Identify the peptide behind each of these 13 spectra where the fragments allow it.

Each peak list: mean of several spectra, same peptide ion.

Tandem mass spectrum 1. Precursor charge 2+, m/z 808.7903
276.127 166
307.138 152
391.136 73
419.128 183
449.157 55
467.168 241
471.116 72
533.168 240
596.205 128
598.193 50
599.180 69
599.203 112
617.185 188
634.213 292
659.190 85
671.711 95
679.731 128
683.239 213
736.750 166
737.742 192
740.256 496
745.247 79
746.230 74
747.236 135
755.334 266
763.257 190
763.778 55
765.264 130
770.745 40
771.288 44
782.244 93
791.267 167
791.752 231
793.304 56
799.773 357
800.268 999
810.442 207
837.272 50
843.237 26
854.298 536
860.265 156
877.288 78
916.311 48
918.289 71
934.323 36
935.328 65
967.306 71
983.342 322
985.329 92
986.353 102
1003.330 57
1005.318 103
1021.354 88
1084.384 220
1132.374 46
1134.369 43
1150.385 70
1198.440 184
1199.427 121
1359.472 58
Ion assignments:
  307.14 y2
  467.17 y3
  596.21 y4
  683.24 y5
  740.26 y6
  854.30 y7
  983.34 y8
  1084.38 y9
  1198.44 y10
  679.73 y11++
  736.75 y12++
  765.26 y13++
  419.13 b4
  533.17 b5
  634.21 b6
  763.26 b7
  877.29 b8
  934.32 b9
  1021.35 b10
  1150.39 b11
  449.16 y3-H2O
  837.27 y7-NH3
  617.19 b6-NH3
  745.25 b7-H2O
  746.23 b7-NH3
  860.27 b8-NH3
  916.31 b9-H2O
  1003.33 b10-H2O
  1132.37 b11-H2O
  391.14 a4
  799.77 p-H2O++
  800.27 p-NH3++
  1199.43 y10 isotope
Shortlist:
1. SGNC[Carbamidomethyl]NTENGSEC[Carbamidomethyl]C[Carbamidomethyl]K	high
Intensity explained: 70%; Bond coverage: 12 of 13

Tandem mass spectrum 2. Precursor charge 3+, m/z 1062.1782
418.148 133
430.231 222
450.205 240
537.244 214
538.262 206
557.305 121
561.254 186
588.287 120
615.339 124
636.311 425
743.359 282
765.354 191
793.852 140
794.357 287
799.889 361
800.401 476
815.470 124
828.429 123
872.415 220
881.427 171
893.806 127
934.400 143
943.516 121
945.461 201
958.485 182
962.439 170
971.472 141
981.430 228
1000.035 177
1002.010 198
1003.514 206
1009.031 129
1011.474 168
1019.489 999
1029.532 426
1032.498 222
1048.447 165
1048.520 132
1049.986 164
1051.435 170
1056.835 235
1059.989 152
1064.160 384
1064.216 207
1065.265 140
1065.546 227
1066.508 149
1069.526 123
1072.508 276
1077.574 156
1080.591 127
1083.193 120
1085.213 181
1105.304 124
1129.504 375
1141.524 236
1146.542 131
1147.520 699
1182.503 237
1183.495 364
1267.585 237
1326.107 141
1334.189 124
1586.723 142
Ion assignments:
  450.21 y4
  537.24 y5
  636.31 y6
  765.35 y7
  981.43 y9
  1182.50 y11
  1586.72 y14
  793.85 y14++
  1019.49 y18++
  430.23 b4
  561.25 b5
  1048.45 b10
  1147.52 b11
  962.44 y17-NH3++
  1059.99 y19-H2O++
  1129.50 b11-H2O
  418.15 internal SNDT
  615.34 internal PQLLY
Shortlist:
1. TSLQMDN[Deamidated]GLSVPQLLYQISNDTEVSSSEK	fairly high
Intensity explained: 36%; Bond coverage: 11 of 28

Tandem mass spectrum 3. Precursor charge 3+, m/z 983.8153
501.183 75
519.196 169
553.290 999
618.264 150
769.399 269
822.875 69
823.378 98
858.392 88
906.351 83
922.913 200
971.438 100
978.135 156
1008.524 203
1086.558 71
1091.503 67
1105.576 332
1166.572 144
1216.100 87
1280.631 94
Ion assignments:
  769.40 y7
  1008.52 y10
  1105.58 y11
  553.29 y11++
  1086.56 y20++
  1166.57 y21++
  1216.10 y22++
  519.20 b6
  618.26 b7
  906.35 b9
  822.88 b15++
  858.39 b16++
  922.91 b17++
  971.44 b18++
  501.18 b6-H2O
  978.14 p-NH3+++
  823.38 b15++ isotope
Shortlist:
1. STDSGAVC[Carbamidomethyl]QFIVHELAEPPAAPGHGVFR	fairly high
Intensity explained: 95%; Bond coverage: 9 of 27

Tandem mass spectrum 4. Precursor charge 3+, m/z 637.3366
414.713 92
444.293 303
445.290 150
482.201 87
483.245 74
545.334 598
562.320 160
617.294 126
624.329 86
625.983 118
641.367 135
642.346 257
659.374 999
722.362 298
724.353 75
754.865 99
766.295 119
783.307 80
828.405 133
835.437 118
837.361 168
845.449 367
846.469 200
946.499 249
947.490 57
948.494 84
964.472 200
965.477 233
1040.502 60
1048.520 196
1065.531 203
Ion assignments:
  444.29 y4
  545.33 y5
  659.37 y6
  845.45 y7
  946.50 y8
  562.32 b5
  722.36 b6
  835.44 b7
  964.47 b8
  1065.53 b9
  641.37 y6-H2O
  642.35 y6-NH3
  828.41 y7-NH3
  414.71 y7-NH3++
  617.29 b10-H2O++
  445.29 y4 isotope
  947.49 y8 isotope
  965.48 b8 isotope
Shortlist:
1. TPLHLC[Carbamidomethyl]IETWNTAVVR	high
Intensity explained: 76%; Bond coverage: 8 of 15

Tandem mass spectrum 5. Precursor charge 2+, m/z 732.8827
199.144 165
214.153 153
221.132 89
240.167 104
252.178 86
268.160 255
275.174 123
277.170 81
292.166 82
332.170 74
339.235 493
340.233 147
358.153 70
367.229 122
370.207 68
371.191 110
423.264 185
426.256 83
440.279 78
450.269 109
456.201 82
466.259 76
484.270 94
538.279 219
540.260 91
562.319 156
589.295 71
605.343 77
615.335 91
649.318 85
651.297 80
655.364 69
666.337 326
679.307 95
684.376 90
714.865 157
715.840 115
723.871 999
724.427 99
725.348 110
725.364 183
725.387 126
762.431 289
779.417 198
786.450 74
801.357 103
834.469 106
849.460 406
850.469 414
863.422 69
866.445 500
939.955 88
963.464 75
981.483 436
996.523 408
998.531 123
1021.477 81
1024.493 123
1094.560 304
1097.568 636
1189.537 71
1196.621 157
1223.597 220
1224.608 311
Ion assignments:
  538.28 y4
  666.34 y5
  779.42 y6
  866.45 y7
  981.48 y8
  1094.56 y9
  1223.60 y10
  371.19 b3
  484.27 b4
  649.32 y5-NH3
  963.46 y8-H2O
  466.26 b4-H2O
  1024.49 b9-H2O
  214.15 a2
  723.87 p-H2O++
  358.15 internal ELD
  1224.61 y10 isotope
Shortlist:
1. QIELDSIQDYIK	high
Intensity explained: 38%; Bond coverage: 7 of 11

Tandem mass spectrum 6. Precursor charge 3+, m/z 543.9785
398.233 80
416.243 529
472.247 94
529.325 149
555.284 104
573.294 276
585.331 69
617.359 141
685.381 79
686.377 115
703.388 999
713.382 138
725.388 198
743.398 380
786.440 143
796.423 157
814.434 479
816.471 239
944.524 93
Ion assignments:
  416.24 y4
  529.33 y5
  703.39 y7
  816.47 y8
  944.52 y10
  573.29 b6
  686.38 b7
  743.40 b8
  814.43 b9
  398.23 y4-H2O
  685.38 y7-H2O
  555.28 b6-H2O
  725.39 b8-H2O
  796.42 b9-H2O
  786.44 a9
  472.25 internal PLGGF
  585.33 internal PLGGFL
Shortlist:
1. TPLGGFLGALSSLPATK	fairly high
Intensity explained: 94%; Bond coverage: 7 of 16

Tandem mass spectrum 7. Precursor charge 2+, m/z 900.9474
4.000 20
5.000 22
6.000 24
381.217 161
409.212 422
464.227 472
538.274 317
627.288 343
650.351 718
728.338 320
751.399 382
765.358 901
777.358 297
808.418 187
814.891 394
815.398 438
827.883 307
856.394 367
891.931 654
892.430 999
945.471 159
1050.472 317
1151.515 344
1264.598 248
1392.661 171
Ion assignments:
  464.23 y4
  627.29 y5
  728.34 y6
  856.39 y7
  1050.47 y9
  1151.52 y10
  1264.60 y11
  1392.66 y12
  765.36 y13++
  814.89 y14++
  409.21 b4
  650.35 b6
  751.40 b7
  808.42 b8
  945.47 b9
  777.36 b14++
  827.88 b15++
  381.22 a4
  891.93 p-H2O++
  815.40 y14++ isotope
  892.43 p-H2O++ isotope
Shortlist:
1. TAVHQLTGHQTYSETK	high
Intensity explained: 96%; Bond coverage: 13 of 15

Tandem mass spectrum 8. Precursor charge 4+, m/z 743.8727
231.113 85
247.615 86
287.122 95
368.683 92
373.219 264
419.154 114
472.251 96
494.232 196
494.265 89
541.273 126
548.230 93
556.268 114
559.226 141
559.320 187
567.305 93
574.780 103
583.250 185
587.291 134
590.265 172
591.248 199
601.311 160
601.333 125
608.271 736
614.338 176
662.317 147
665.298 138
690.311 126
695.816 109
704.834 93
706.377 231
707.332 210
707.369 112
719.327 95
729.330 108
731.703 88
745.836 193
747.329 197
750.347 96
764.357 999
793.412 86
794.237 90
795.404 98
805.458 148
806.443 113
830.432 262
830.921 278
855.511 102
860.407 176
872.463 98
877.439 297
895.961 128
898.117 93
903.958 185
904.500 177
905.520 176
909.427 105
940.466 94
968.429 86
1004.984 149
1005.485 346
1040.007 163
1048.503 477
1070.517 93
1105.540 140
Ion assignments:
  559.32 y5
  706.38 y6
  805.46 y7
  904.50 y8
  830.43 y16++
  903.96 y17++
  1004.98 y19++
  1048.50 y20++
  494.23 b4
  247.62 b4++
  608.27 b5
  707.33 b6
  764.36 b7
  877.44 b8
  590.27 b17+++
  690.31 b20+++
  373.22 y3-H2O
  793.41 y15-NH3++
  1040.01 y20-NH3++
  591.25 b5-NH3
  747.33 b7-NH3
  860.41 b8-NH3
  750.35 b14-H2O++
  707.37 y6 isotope
  830.92 y16++ isotope
  1005.49 y19++ isotope
Shortlist:
1. QHEVNVGISN[Deamidated]SFGFGGHNSVVVFAPFKP	medium
2. QHEVNVGISNSFGFGGHN[Deamidated]SVVVFAPFKP	very low

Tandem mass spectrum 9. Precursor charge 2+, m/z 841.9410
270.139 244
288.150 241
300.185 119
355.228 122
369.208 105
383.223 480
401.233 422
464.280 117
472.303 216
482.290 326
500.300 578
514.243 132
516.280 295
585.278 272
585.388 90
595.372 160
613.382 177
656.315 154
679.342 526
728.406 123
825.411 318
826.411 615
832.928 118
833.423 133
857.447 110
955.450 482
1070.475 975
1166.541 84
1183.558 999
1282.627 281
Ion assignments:
  516.28 y4
  679.34 y5
  826.41 y6
  955.45 y7
  1070.48 y8
  1183.56 y9
  1282.63 y10
  288.15 b3
  401.23 b4
  500.30 b5
  613.38 b6
  728.41 b7
  857.45 b8
  1166.54 y9-NH3
  270.14 b3-H2O
  383.22 b4-H2O
  482.29 b5-H2O
  595.37 b6-H2O
  472.30 a5
  585.39 a6
  832.93 p-H2O++
  833.42 p-NH3++
  300.19 internal SLV
Shortlist:
1. SLSLVLDEFYNNLR	high
Intensity explained: 86%; Bond coverage: 8 of 13

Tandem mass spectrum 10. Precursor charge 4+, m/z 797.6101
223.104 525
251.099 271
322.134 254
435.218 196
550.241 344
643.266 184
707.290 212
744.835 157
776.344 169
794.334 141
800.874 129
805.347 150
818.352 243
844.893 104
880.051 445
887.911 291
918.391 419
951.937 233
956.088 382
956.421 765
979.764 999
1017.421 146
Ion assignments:
  805.35 y7
  1017.42 y9
  800.87 y14++
  887.91 y16++
  951.94 y17++
  880.05 y23+++
  918.39 y24+++
  956.09 y25+++
  979.76 y26+++
  251.10 b2
  322.13 b3
  435.22 b4
  550.24 b5
  776.34 b7
  643.27 b11++
  707.29 b12++
  223.10 a2
  956.42 y25+++ isotope
Shortlist:
1. SYALDPEHNEEQSSIQDVKPDPEETDSK	fairly high
Intensity explained: 90%; Bond coverage: 10 of 27

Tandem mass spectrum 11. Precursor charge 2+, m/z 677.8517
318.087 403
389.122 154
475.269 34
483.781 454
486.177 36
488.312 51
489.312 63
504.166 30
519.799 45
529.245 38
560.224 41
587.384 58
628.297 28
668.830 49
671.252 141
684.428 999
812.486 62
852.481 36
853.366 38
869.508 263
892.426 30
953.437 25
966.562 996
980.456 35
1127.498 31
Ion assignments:
  488.31 y4
  587.38 y5
  684.43 y6
  812.49 y7
  869.51 y8
  966.56 y9
  483.78 y9++
  318.09 b3
  389.12 b4
  486.18 b5
  671.25 b7
  980.46 b10
  852.48 y8-NH3
  475.27 y9-NH3++
  668.83 p-H2O++
Shortlist:
1. SDDAPGQPVLLSR	high
Intensity explained: 91%; Bond coverage: 8 of 12

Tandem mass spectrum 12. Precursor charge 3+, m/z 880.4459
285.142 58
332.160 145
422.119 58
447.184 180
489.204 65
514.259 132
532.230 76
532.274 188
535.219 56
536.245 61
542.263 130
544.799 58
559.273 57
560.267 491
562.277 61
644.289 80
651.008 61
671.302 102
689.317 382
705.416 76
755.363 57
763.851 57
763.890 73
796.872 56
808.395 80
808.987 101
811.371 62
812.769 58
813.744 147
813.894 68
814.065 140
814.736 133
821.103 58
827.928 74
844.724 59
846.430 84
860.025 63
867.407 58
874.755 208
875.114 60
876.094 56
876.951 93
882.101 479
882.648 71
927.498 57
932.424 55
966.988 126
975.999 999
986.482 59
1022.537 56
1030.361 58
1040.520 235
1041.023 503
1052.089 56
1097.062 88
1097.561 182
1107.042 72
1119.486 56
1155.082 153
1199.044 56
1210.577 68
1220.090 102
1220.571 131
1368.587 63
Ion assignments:
  755.36 y6
  876.95 y16++
  976.00 y18++
  1040.52 y19++
  1097.06 y20++
  1220.09 y22++
  332.16 b3
  447.18 b4
  560.27 b5
  689.32 b6
  986.48 b9
  966.99 y18-H2O++
  542.26 b5-H2O
  671.30 b6-H2O
  532.27 a5
  874.76 p-NH3+++
  489.20 internal MDIE
  1041.02 y19++ isotope
  1097.56 y20++ isotope
Shortlist:
1. SLMDIEPTVGTESAVQLLEHEVNK	fairly high
Intensity explained: 54%; Bond coverage: 8 of 23

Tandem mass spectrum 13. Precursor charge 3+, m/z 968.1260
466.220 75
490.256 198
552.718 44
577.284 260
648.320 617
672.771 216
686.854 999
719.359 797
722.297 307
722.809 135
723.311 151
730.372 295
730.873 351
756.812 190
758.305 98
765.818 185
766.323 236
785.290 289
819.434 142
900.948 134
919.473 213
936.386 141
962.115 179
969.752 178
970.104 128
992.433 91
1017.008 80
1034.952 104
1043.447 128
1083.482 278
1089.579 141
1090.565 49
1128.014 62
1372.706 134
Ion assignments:
  490.26 y4
  577.28 y5
  648.32 y6
  719.36 y7
  919.47 y9
  1089.58 y11
  1372.71 y13
  686.85 y13++
  730.37 y14++
  900.95 y17++
  785.29 b9
  962.12 p-H2O+++
  730.87 y14++ isotope
  1090.57 y11 isotope
Shortlist:
1. SAGNDGPDASMVQNVSPWGLTVAASSIDR	fairly high
Intensity explained: 61%; Bond coverage: 10 of 28

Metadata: Species of origin: Zea mays. Fragmentation | CID.